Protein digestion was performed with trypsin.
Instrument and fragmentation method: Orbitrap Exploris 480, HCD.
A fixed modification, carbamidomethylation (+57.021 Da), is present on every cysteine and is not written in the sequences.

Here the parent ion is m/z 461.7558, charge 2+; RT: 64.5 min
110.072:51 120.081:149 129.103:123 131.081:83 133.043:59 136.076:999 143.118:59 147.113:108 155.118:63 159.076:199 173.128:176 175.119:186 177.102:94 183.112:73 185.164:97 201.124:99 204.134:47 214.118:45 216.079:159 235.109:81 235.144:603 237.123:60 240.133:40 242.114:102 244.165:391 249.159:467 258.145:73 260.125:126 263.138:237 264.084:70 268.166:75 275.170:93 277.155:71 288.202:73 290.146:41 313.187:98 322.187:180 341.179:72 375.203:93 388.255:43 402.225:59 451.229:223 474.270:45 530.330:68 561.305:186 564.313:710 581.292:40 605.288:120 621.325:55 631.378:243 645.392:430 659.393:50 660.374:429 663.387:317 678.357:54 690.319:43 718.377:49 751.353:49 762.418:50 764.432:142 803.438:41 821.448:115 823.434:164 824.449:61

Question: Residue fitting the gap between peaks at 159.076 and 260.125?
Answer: Peak-to-peak difference 101.049; matches threonine (T), residue mass 101.048.

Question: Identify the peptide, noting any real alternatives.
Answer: TGTVIEFR
Estimated confidence: secure, 99%
Alternative assignments: n/a

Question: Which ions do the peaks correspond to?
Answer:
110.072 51 ?
120.081 149 immonium F
129.103 123 ?
131.081 83 a(2)
133.043 59 ?
136.076 999 ?
143.118 59 ?
147.113 108 ?
155.118 63 ?
159.076 199 b(2)
173.128 176 ?
175.119 186 y(1)
177.102 94 ?
183.112 73 ?
185.164 97 ?
201.124 99 ?
204.134 47 ?
214.118 45 ?
216.079 159 ?
235.109 81 ?
235.144 603 ?
237.123 60 ?
240.133 40 int. GTV-H2O
242.114 102 b(3)-H2O
244.165 391 ?
249.159 467 ?
258.145 73 int. GTV
260.125 126 b(3)
263.138 237 ?
264.084 70 ?
268.166 75 ?
275.170 93 ?
277.155 71 ?
288.202 73 ?
290.146 41 ?
313.187 98 ?
322.187 180 y(2)
341.179 72 b(4)-H2O
375.203 93 ?
388.255 43 ?
402.225 59 y(7)-H2O++
451.229 223 y(3)
474.270 45 ?
530.330 68 ?
561.305 186 ?
564.313 710 y(4)
581.292 40 ?
605.288 120 ?
621.325 55 ?
631.378 243 ?
645.392 430 ?
659.393 50 ?
660.374 429 ?
663.387 317 y(5)
678.357 54 ?
690.319 43 ?
718.377 49 ?
751.353 49 ?
762.418 50 ?
764.432 142 y(6)
803.438 41 y(7)-H2O
821.448 115 y(7)
823.434 164 ?
824.449 61 ?

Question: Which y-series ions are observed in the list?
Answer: y1, y2, y3, y4, y5, y6 and y7.

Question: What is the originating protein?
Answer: Ferric uptake regulation protein (fur, O07315, Rhizobium leguminosarum), residues 99 to 106.